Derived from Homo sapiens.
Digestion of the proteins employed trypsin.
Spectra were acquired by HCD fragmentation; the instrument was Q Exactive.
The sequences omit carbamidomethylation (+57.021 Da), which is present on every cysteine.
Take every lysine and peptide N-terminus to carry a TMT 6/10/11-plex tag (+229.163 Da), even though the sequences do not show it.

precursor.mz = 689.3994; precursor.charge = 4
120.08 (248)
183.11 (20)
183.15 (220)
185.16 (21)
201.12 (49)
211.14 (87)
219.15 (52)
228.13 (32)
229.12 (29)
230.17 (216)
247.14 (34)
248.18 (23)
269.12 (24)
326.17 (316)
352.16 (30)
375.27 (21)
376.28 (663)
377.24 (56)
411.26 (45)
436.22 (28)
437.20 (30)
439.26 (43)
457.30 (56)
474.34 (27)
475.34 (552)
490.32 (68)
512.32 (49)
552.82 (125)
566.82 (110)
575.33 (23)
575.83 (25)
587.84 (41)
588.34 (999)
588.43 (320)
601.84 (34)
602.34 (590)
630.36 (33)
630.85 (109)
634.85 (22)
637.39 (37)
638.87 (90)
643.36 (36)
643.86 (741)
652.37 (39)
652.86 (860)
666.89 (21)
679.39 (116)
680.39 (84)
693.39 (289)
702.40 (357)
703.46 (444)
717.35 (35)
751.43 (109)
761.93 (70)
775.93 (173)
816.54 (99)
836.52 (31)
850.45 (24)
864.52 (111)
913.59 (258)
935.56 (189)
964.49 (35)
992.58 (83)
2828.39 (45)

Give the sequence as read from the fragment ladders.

For precursor m/z 689.3994 and charge 4+: neutral mass 2753.568 Da.

y series from the C-terminal end, starting value H2O + H+ (19.018):
y1 376.28: +357.26 = K(+229.16)
y2 475.34: +99.06 = V
y3 588.43: +113.09 = L/I
y4 703.46: +115.03 = D
y5 816.54: +113.08 = L/I
y6 913.59: +97.05 = P
From the final y ion to the full peptide (MH+): 1840.99 = unidentified residues

b series, reading in from the N-terminus, initial value a proton (1.007):
b1 377.24: +376.23 = F with the terminal +229.16
b2 490.32: +113.08 = L/I
b3 637.39: +147.07 = F
b(n) 751.43: +114.04 = perhaps N, or G + G
b(n) 864.52: +113.09 = L/I
b(n) 935.56: +71.04 = A
b(n) 992.58: +57.02 = G

The complement of y 913.59 lies 849.41 from b 992.58: unidentified residues

So far the sequence reads FLF<114.04>LAG<849.41>PLDLVK, with masses in place of the unread parts. Any L could be I.

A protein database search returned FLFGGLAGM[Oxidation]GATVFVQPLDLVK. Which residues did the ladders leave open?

- GG: calculated 114.043, observed 114.04
- M[Oxidation]GATVFVQ: calculated 849.405, observed 849.41
The peptide's calculated mass is 2753.560 Da.

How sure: 99%
Fragment annotation: 376.28: y1; 475.34: y2; 703.46: y4; 588.43: y3; 326.17: int PLD; 913.59: y6; 120.08: imm. F; 230.17: whole tag; 935.56: b7; 864.52: b6; 751.43: b5; 816.54: y5; 992.58: b8; 490.32: b2; 377.24: b1; 457.30: y6(2+); 512.32: y7-H2O(2+); 439.26: int PLDL; 637.39: b3; 228.13: int GGL; 836.52: a6